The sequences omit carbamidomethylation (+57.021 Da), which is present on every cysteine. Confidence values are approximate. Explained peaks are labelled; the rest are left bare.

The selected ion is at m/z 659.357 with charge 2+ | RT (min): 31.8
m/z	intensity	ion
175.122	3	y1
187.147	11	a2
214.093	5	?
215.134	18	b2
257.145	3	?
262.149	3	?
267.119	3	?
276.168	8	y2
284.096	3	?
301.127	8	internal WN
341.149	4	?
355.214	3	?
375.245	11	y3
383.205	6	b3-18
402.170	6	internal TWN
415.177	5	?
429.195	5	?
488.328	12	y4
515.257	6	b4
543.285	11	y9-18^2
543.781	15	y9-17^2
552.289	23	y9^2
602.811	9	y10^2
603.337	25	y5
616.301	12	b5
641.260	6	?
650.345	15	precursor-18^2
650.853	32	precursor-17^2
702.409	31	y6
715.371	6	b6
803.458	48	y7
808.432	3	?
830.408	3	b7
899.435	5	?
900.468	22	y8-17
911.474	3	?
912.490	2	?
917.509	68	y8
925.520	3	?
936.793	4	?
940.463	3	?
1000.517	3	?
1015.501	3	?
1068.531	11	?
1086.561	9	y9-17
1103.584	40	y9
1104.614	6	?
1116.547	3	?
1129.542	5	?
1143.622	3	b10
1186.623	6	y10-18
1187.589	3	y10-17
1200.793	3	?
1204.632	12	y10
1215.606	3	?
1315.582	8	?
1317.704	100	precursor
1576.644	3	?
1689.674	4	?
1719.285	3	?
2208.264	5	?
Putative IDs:
#1 LTWNTVDIVTR, probability 99%
PTMs: none
Molecular formula: C59H96N16O18
Monoisotopic mass: 1316.7089 Da
Backbone bonds with an ion: 10 of 10
Order taken from the database: none

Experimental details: Organism of origin: Klebsiella pneumoniae subsp. pneumoniae KP5-1. Enzyme used for proteolysis: trypsin. Acquisition was done on TripleTOF 5600.